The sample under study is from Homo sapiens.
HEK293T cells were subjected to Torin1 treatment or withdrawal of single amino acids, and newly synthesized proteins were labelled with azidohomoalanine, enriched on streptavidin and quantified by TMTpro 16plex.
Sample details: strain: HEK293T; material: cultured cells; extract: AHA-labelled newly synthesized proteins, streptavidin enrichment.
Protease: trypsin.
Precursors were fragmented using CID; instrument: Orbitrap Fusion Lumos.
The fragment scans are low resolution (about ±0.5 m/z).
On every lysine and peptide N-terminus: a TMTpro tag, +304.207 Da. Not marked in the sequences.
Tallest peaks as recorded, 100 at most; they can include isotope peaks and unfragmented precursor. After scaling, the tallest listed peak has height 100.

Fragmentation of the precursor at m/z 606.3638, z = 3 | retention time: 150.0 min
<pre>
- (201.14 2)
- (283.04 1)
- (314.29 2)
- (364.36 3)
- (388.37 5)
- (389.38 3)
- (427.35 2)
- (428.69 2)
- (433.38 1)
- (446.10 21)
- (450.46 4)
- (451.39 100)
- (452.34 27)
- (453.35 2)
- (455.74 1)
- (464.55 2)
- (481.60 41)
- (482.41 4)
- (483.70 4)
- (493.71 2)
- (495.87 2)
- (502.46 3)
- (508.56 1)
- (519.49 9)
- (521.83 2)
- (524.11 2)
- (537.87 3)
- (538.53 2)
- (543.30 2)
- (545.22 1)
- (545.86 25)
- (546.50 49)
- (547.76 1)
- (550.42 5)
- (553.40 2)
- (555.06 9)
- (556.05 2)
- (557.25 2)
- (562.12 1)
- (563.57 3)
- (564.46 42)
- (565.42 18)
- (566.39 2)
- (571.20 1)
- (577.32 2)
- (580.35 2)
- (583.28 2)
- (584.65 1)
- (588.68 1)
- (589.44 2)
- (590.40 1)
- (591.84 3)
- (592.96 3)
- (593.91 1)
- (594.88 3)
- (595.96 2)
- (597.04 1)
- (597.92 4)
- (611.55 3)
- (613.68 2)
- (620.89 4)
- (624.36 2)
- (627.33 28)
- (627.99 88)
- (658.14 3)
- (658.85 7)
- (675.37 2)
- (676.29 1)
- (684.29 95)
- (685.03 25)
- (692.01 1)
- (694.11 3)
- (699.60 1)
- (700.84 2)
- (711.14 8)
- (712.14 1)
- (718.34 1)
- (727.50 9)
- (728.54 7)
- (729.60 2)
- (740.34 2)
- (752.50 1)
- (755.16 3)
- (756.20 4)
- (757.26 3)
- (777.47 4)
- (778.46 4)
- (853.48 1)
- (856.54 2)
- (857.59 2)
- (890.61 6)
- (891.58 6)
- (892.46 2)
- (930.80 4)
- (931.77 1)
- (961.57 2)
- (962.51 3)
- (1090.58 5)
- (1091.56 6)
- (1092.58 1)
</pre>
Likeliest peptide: MLDILAEYLK
Match probability: 99%
Modified residues: only the fixed ones; Calculated mass: 1816.0665 Da; Mass error: +1.7 ppm; Bond coverage: 6 of 9; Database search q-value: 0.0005; Protein match: Chromodomain-helicase-DNA-binding protein 1 (CHD1, O14646); Protein positions: 816-825; Precursor neutral mass: 1816.070 Da
Fragment ions: 446.10 -> b5^2; 451.39 -> y1; 452.34 -> y1 M+1; 464.55 -> y5^2; 481.60 -> b6^2; 545.86 -> b7^2; 564.46 -> y2; 565.42 -> y2 M+1; 627.33 -> b8^2; 684.29 -> b9^2; 727.50 -> y3; 777.47 -> b4; 856.54 -> y4; 890.61 -> b5; 961.57 -> b6; 1090.58 -> b7